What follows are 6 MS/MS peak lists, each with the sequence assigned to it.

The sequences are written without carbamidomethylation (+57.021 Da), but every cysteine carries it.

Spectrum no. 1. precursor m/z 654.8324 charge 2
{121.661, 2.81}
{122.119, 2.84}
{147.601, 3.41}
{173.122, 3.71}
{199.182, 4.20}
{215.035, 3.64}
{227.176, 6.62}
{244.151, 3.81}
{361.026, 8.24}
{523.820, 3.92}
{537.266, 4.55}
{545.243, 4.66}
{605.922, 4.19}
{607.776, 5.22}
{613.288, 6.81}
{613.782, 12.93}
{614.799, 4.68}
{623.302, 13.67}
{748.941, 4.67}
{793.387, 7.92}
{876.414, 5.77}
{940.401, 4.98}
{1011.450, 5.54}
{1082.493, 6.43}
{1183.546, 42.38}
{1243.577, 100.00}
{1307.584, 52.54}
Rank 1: ILAAM[Oxidation]QQSSTSR (probable)
Cleavages seen: 5 of 11
Interpreted peaks:
y5 537.266
y7 +QQ 793.387
y8 +M[Oxidation] 940.401
y9 +A 1011.450
y10 +A 1082.493
b2 +IL 227.176
y8-CH4SO 876.414
a2 199.182

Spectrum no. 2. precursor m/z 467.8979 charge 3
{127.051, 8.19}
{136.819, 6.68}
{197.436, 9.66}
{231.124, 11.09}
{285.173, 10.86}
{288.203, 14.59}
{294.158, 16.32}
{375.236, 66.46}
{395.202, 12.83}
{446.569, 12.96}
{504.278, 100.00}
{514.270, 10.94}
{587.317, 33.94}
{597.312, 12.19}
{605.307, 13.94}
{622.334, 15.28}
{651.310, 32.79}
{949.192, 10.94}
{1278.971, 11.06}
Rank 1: KHEINEM[Oxidation]ESLR (confident)
Cleavages seen: 6 of 10 | Protein match: Probable multidrug resistance-associated protein lethal(2)03659 (LOC113493522, A0A7E5VGA4) | Taxon: Trichoplusia ni
Interpreted peaks:
y2 +LR 288.203
y3 +S 375.236
y4 +E 504.278
y5 +M[Oxidation] 651.310
b3 +KHE 395.202
b5 +IN 622.334
y5-CH4SO 587.317
b5-NH3 605.307

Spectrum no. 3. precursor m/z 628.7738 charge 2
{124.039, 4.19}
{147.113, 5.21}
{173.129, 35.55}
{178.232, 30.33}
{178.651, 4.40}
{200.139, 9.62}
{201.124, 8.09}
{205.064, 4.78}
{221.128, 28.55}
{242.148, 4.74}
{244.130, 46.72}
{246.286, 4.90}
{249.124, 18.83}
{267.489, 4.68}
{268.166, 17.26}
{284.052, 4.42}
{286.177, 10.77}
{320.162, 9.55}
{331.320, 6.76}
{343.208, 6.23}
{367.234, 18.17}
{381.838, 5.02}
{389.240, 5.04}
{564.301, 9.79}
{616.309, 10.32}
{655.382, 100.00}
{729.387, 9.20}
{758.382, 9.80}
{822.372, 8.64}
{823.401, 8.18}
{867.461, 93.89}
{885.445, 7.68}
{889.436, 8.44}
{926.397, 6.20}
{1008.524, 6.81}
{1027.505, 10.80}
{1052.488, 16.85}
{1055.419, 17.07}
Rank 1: GM[Oxidation]YCIASDAPR (probable)
Cleavages seen: 5 of 10 | Protein match: Gem-associated protein 5-like (LOC113507272, A0A7E5WYK4) | Taxon: Trichoplusia ni
Interpreted peaks:
y3 +APR 343.208
y6 +ASD 616.309
y7 +I 729.387
y8 +C 889.436
y9 +Y 1052.488
b2 +GM[Oxidation] 205.064

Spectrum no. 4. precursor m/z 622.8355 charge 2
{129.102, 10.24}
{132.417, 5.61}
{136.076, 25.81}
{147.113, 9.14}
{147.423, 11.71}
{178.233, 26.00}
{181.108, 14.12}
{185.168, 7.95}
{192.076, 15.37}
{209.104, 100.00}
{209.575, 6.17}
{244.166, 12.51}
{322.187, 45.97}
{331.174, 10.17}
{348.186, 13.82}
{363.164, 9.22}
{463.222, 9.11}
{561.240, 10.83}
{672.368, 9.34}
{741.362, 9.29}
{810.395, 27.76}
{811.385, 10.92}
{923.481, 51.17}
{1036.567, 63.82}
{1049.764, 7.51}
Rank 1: AHILGEYINSK (confident)
Cleavages seen: 5 of 10 | Protein match: Selenoprotein O (LOC113495728, A0A7E5VQ65) | Taxon: Trichoplusia ni
Interpreted peaks:
y1 +K 147.113
y3 +NS 348.186
y7 810.395
y8 +L 923.481
y9 +I 1036.567
b2 +AH 209.104
b3 +I 322.187
y1-H2O 129.102
a2 181.108
internal-LGEY 463.222
immonium Y 136.076

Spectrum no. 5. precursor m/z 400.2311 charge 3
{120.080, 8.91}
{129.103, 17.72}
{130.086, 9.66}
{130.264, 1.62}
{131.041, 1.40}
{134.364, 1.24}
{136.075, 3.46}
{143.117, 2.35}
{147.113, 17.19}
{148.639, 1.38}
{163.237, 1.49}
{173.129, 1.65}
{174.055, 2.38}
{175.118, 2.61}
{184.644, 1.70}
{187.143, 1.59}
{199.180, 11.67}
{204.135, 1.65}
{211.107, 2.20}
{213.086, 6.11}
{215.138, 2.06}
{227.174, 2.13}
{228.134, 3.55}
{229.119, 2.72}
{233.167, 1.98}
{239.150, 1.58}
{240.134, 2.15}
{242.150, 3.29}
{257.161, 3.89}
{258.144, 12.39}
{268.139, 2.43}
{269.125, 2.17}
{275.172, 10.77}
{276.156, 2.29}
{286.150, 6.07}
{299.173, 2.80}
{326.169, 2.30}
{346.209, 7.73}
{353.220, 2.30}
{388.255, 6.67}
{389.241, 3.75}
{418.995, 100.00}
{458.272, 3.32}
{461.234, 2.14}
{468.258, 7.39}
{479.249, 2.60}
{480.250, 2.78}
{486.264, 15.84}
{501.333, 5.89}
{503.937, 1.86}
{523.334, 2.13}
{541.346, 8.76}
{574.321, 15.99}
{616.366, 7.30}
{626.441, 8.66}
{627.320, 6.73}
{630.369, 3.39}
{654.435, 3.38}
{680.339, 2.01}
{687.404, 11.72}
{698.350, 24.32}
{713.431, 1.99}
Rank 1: ERLSPDLIQK (confident)
Cleavages seen: 7 of 9 | Protein match: Methyltransferase-like protein 9 isoform X1 (LOC113496918, A0A7E5VUU9) | Taxon: Trichoplusia ni
Interpreted peaks:
y1 +K 147.113
y2 +Q 275.172
y3 +I 388.255
y4 +L 501.333
y5 +D 616.366
y6 +P 713.431
b2 +ER 286.150
b4 +LS 486.264
b6 +PD 698.350
y1-H2O 129.103
y1-NH3 130.086
y2-H2O 257.161
y2-NH3 258.144
b2-H2O 268.139
b2-NH3 269.125
b4-H2O 468.258
b6-H2O 680.339
a4 458.272
internal-PDL 326.169

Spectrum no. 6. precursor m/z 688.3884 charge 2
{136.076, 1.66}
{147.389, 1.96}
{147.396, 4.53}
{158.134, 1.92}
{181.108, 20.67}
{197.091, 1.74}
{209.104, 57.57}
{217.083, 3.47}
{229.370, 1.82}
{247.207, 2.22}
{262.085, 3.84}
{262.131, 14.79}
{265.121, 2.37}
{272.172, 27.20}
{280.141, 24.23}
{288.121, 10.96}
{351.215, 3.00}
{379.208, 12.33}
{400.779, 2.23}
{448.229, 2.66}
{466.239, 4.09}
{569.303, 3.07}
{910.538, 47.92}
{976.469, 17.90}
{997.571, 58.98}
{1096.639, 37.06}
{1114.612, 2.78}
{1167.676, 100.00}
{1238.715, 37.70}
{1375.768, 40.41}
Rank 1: HAAVSPVLTVEPR (confident)
Cleavages seen: 6 of 12
Interpreted peaks:
y2 +PR 272.172
y8 910.538
y9 +S 997.571
y10 +V 1096.639
y11 +A 1167.676
y12 +A 1238.715
b2 +HA 209.104
b3 +A 280.141
b4 +V 379.208
b5 +S 466.239
b3-H2O 262.131
b5-H2O 448.229
a2 181.108
a4 351.215
precursor 1375.768

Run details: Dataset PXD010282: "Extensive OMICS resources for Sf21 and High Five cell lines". Species in the dataset: Spodoptera frugiperda and Trichoplusia ni. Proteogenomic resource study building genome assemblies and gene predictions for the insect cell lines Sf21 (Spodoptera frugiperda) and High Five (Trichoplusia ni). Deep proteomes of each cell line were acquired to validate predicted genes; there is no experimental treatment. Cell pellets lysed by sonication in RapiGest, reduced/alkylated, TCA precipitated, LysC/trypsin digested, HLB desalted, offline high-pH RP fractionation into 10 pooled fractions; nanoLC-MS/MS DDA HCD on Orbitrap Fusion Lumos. Cleavage enzyme: trypsin. Processing: isotope clusters collapsed and converted to charge 1; other peaks left as measured.